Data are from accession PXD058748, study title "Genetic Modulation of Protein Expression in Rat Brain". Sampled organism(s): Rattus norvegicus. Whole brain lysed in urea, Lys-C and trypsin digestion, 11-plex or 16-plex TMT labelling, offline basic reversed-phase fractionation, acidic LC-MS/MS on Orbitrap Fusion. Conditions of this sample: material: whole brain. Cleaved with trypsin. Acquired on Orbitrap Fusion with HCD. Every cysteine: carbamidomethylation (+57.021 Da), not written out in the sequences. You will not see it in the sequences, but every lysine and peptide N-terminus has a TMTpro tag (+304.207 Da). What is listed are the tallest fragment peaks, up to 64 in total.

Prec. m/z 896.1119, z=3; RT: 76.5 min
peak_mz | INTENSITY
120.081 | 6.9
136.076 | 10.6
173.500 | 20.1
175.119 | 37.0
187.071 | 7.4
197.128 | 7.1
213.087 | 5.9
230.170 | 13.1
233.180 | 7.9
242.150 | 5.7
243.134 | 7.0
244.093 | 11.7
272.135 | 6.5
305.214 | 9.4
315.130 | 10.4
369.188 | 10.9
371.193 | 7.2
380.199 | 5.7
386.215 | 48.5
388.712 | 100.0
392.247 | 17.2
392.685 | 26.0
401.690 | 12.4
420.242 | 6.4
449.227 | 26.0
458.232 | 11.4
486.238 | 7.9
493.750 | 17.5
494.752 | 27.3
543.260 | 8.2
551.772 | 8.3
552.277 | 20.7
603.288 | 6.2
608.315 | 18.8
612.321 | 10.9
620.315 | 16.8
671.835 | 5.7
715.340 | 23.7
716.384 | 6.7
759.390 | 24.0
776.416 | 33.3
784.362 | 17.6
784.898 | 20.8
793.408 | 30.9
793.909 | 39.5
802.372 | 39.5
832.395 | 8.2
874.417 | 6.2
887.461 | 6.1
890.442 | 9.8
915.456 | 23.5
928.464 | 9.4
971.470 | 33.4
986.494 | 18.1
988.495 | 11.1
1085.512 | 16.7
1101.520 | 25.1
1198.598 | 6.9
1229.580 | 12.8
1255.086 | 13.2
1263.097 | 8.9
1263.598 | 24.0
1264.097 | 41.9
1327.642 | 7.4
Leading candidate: SCYSLADQLELNPDFSRPNR
Confidence in the match: 99%
Lower-ranked matches: none
Matched intensity: 74%; Bonds covered: 14 of 19; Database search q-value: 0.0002; Source protein: Glycogen debranching enzyme (Agl, A6HVA9); Protein positions: 171-190; Taxon: Rattus norvegicus; Neutral mass: 2685.314 Da; Residues whose order the peaks leave open: L9-E10, P13-D14, F15-R17, P18-N19
Fragment assignments: {"120.081": "imm F", "136.076": "imm Y", "175.119": "y1+", "187.071": "internal AD", "213.087": "internal PD", "242.150": "internal QL", "243.134": "internal LE", "244.093": "internal DQ", "272.135": "y2-NH3+", "305.214": "tag ion", "315.130": "internal ADQ", "369.188": "y3-NH3+", "371.193": "internal QLE", "380.199": "y6-NH3++", "386.215": "y3+", "388.712": "y6++", "392.247": "b1+", "486.238": "y8-NH3++", "494.752": "y8++", "543.260": "y9-NH3++", "551.772": "y9++", "552.277": "b2+", "603.288": "internal PDFSR", "608.315": "y10++", "612.321": "y5-NH3+", "715.340": "b3+", "759.390": "y6-NH3+", "776.416": "y6+", "784.362": "b4-H2O+", "784.898": "y13-NH3++", "793.408": "y13++", "793.909": "y13++ M+1", "802.372": "b4+", "874.417": "y7-NH3+", "887.461": "a5+", "890.442": "p-NH3+++", "915.456": "b5+", "971.470": "y8-NH3+", "986.494": "b6+", "988.495": "y8+", "1085.512": "y9-NH3+", "1101.520": "b7+", "1198.598": "y10-NH3+", "1229.580": "b8+", "1327.642": "y11-NH3+"}